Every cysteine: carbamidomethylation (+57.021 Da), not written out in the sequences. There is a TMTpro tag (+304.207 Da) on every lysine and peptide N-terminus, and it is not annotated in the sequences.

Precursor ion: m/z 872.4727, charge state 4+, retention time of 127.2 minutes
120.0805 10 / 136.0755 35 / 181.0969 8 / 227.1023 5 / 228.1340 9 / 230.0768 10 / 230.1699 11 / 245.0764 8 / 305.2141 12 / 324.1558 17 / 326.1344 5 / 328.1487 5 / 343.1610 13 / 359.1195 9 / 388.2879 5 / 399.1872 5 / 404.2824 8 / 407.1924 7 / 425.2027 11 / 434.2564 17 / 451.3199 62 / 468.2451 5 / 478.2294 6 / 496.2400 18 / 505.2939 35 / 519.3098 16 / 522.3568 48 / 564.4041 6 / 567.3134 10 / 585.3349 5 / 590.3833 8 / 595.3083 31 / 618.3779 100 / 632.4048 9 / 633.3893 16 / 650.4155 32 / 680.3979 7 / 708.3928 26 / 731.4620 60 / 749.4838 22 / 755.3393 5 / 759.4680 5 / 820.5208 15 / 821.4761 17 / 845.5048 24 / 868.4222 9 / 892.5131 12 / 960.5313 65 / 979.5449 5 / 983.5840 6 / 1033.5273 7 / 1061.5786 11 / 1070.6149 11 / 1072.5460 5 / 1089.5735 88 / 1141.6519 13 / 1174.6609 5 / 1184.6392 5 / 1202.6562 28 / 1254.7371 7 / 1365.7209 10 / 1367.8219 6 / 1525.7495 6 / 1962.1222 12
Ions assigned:
- y1 +K, 451.3199
- y2 +A, 522.3568
- y3 +Q, 650.4155
- y4 +V, 749.4838
- y5 +A, 820.5208
- y6 +Y, 983.5840
- y7 +S, 1070.6149
- y8 +A, 1141.6519
- y9 +L, 1254.7371
- y10 +L, 1367.8219
- y16, 1962.1222
- y17^2 +C, 1061.5786
- b1 +E, 434.2564
- b2 +A, 505.2939
- b3 +I, 618.3779
- b4 +L, 731.4620
- b5 +N, 845.5048
- b6 +D, 960.5313
- b7 +E, 1089.5735
- b8 +I, 1202.6562
- b9 +Y, 1365.7209
- b10 +C, 1525.7495
- y3-H2O, 632.4048
- y3-NH3, 633.3893
- b7-NH3, 1072.5460
- b8-H2O, 1184.6392
- a3, 590.3833
- a8, 1174.6609
- PE internal, 227.1023
- LN internal, 228.1340
- ND internal, 230.0768
- DE internal, 245.0764
- PPE internal, 324.1558
- PET internal, 328.1487
- LND internal, 343.1610
- NDE internal, 359.1195
- PETA internal, 399.1872
- PPET internal, 425.2027
- PPETA internal, 496.2400
- PPETAV internal, 595.3083
- imm(Y), 136.0755
- cleaved tag, 305.2141
Peptide call: EAILNDEIYCPPETAVLLASYAVQAK
ID confidence: high
Elemental formula: C145[13C]14H254N32[15N]4O48S | Calculated monoisotopic mass: 3485.8613 Da | Precursor error: +0.1 ppm | Matched intensity: 82% | Cleavages seen: 20 of 25 | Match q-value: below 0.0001 | Protein: Radixin (Rdx, P26043) | Organism: Mus musculus | Neutral mass: 3485.862 Da

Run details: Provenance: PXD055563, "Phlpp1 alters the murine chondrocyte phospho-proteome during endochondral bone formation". The sample material stems from Mus musculus. Recorded for this sample: material: chondrocytes; extract: total protein (unenriched); fraction: 05. Cleaved with trypsin. What were the spectra measured on? Orbitrap Fusion Lumos.